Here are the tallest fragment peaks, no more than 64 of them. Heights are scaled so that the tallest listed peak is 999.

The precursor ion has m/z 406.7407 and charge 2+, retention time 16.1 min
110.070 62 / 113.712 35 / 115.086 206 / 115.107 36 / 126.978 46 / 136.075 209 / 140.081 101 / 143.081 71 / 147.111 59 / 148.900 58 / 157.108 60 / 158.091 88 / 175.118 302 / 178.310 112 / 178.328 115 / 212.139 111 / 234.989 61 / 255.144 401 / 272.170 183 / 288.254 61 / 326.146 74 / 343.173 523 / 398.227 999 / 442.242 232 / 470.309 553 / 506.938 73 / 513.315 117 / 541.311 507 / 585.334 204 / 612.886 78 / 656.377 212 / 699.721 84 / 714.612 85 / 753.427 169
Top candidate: RADVVPR
Confidence in the match: confident
Alternatives: -
Formula: C34H61N13O10
Monoisotopic mass: 811.4664 Da
Mass error: +0.5 ppm
Share of listed intensity explained: 71%
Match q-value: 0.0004
Stretches of unproven order: none
Identified fragments: 398.227: p-NH3^2+ | 470.309: y4 | 343.173: b3 | 541.311: b5 | 255.144: y2-NH3 | 175.118: y1 | 442.242: b4 | 656.377: y6 | 585.334: y5 | 272.170: y2 | 513.315: a5 | 158.091: y1-NH3 | 326.146: b3-NH3 | 157.108: y1-H2O

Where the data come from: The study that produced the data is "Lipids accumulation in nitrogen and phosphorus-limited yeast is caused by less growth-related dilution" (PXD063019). Species in the dataset: Yarrowia lipolytica and Rhodotorula toruloides. Sample details: strain: IFO0880; material: cells; method: label-free data-dependent acquisition, Orbitrap Fusion Lumos. Peptides were produced with trypsin as the protease. Note that fragmentation was by HCD.